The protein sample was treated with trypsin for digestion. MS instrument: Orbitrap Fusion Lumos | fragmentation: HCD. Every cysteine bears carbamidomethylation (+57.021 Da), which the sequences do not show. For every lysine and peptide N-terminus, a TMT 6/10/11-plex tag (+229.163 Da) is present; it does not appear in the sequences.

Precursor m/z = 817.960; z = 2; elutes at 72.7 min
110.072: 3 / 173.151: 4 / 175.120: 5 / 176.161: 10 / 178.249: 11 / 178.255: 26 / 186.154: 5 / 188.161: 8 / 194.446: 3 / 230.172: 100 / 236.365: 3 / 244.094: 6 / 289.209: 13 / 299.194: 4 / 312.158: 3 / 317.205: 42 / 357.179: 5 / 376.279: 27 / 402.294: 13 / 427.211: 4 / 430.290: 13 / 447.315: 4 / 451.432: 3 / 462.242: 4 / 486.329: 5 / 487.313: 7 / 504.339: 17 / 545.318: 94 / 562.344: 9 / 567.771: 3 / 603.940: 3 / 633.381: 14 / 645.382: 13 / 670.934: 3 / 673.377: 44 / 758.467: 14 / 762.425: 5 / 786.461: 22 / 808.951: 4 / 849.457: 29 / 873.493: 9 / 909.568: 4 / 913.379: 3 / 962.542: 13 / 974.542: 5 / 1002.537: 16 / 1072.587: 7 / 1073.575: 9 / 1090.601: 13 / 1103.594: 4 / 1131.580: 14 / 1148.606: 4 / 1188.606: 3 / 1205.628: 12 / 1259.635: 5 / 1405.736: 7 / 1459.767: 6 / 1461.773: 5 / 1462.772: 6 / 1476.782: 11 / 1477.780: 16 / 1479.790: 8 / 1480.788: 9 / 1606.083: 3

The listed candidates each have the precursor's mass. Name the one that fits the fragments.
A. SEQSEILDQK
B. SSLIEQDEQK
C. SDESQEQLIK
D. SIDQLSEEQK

Choose D, SIDQLSEEQK.

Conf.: near certain, 99%
Fragment ions:
230.172 → tag ion
545.318 → b3
673.377 → b4
317.205 → b1
849.457 → y5
376.279 → y1
786.461 → b5
504.339 → y2
1002.537 → b7
633.381 → y3
1131.580 → b8
758.467 → a5
645.382 → a4
402.294 → a2
289.209 → a1
1090.601 → y7
962.542 → y6
430.290 → b2
1205.628 → y8
873.493 → b6
1073.575 → y7-NH3
1072.587 → y7-H2O
487.313 → y2-NH3
244.094 → int DQ
1259.635 → b9
762.425 → y4
486.329 → y2-H2O
974.542 → a7
357.179 → int IDQ
808.951 → parent-H2O²⁺
1188.606 → y8-NH3